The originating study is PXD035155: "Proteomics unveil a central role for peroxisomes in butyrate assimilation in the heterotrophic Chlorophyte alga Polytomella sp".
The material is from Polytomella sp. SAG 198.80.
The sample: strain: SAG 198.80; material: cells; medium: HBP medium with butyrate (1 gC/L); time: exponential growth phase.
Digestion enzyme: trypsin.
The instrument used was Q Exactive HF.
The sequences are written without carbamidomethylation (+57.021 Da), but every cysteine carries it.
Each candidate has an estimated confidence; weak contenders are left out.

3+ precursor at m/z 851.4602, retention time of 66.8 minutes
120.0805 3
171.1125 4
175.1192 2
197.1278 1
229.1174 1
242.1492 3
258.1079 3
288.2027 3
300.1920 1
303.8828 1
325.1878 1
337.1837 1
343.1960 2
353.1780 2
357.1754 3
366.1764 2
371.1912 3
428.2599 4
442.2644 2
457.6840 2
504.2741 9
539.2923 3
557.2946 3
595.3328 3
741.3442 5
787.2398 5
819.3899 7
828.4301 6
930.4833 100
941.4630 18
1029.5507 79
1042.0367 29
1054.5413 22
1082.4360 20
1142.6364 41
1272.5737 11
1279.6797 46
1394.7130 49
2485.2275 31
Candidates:
1. LGAEVTVVEFLDHIVPTLDSEIR - 99%
Elemental formula: C115H186N28O37
Mass error: +2.1 ppm
Explained intensity: 73%
Bonds covered: 12 of 22
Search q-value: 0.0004
Labelled peaks:
F immonium	120.0805
b2	171.1125
y1	175.1192
internal VP	197.1278
internal EV	229.1174
b3	242.1492
internal GAE	258.1079
y2	288.2027
internal VTV	300.1920
a4	343.1960
b4-H2O	353.1780
internal GAEV	357.1754
internal LDH	366.1764
b4	371.1912
y4	504.2741
y8	930.4833
y9	1029.5507
y18++	1042.0367
y10	1142.6364
y11	1279.6797
y12	1394.7130